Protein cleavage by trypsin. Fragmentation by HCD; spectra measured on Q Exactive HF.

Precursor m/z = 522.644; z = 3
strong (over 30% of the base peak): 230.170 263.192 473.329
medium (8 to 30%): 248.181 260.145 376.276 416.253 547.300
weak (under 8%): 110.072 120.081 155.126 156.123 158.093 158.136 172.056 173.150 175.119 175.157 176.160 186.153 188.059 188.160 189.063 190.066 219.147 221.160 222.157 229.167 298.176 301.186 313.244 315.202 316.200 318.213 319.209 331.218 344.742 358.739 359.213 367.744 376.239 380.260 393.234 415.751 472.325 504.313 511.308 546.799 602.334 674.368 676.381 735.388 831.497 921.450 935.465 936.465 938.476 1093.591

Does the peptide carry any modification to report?
Yes - a TMT 6/10/11-plex tag on the N-terminus, a TMT 6/10/11-plex tag on K2 and a TMT 6/10/11-plex tag on K7.

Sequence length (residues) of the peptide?
7 residues.

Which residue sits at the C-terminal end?
Residue: lysine (K).

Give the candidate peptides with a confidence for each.
[TMT6plex]-EK[TMT6plex]DFDPK[TMT6plex] (fairly confident)

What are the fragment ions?
376.276 = y1, 473.329 = y2, 359.213 = b1, 358.739 = b2++, 831.497 = b3, 416.253 = b3++, 1093.591 = b5, 547.300 = b5++, 331.218 = a1, 735.388 = int. K[TMT6plex]DFD, 120.081 = imm. F, 230.170 = cleaved tag

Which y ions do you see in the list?
y1 and y2.